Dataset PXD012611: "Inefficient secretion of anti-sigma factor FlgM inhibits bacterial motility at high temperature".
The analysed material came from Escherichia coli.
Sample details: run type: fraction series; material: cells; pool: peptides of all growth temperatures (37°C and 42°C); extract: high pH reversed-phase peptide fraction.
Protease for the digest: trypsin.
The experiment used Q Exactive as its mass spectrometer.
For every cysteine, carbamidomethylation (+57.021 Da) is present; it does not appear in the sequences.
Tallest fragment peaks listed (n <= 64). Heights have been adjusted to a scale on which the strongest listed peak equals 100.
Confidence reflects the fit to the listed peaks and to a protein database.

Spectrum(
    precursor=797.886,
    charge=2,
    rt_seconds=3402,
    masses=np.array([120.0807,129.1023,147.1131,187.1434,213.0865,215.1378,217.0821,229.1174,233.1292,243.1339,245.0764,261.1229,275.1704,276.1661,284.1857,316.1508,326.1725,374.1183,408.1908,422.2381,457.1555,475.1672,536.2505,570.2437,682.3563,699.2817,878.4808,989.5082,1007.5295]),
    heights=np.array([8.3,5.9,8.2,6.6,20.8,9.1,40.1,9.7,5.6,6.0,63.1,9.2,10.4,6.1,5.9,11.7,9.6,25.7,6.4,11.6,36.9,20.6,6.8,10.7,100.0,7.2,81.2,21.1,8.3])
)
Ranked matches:
- N[Deamidated]EETLEPVPYFQK (confidence 99%)
PTMs: deamidation on N1 | Molecular formula: C73H107N15O25 | Calculated mass: 1593.7563 Da | Cleavages seen: 9 of 12 | Protein: Uracil phosphoribosyltransferase (upp, P0A8F2) | Residues: 104-116 | Organism: Escherichia coli | Order taken from the database: N1-E2, P7-V8, P9-Y10
Peak assignments: imm. F (120.0807), y1-18 (129.1023), y1 (147.1131), int TL-28 (187.1434), int TL (215.1378), a2 (217.0821), int PY-28 (233.1292), int LE (243.1339), b2 (245.0764), int PY (261.1229), y2 (275.1704), int EPV (326.1725), b3 (374.1183), int PYF (408.1908), y3 (422.2381), b4-18 (457.1555), b4 (475.1672), int PYFQ (536.2505), b5-18 (570.2437), y5 (682.3563), b6-18 (699.2817), y7 (878.4808), y8-18 (989.5082), y8 (1007.5295)